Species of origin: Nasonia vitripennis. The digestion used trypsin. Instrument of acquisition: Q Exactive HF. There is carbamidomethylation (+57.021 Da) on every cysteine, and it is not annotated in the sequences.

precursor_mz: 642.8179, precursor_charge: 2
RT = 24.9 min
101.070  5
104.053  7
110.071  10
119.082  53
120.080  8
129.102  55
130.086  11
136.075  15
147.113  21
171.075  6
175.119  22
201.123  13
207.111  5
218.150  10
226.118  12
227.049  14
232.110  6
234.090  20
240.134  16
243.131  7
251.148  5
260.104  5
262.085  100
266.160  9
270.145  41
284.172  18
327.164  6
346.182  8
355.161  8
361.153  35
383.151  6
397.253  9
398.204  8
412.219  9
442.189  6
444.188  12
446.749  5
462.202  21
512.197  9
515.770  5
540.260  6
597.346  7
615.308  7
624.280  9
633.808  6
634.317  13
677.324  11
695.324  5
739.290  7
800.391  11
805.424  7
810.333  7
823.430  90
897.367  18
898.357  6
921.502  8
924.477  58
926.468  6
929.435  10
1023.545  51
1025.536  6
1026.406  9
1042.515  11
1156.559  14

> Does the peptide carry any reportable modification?
No reportable modification.

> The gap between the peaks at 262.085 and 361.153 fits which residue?
For a gap of 99.068, the match is valine (V), with residue mass 99.068.

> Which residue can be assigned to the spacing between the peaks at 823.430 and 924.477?
The residue matching the gap of 101.047 is threonine (T), residue mass 101.048.

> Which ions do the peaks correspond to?
mz,ion
110.071,immonium H
129.102,y1-H2O+
130.086,y1-NH3+
147.113,y1+
201.123,internal-VT
232.110,internal-CV-CO
234.090,a2+
243.131,internal-EL
251.148,internal-LH
260.104,internal-CV
262.085,b2+
266.160,y2-H2O+
284.172,y2+
361.153,b3+
397.253,y3+
412.219,y7++
444.188,b4-H2O+
462.202,b4+
633.808,precursor-H2O++
677.324,internal-PEAELH
805.424,y7-H2O+
823.430,y7+
924.477,y8+
1023.545,y9+

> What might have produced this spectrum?
TCVTPEAELHK, 99%

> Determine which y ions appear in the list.
y1, y2, y3, y7, y8 and y9.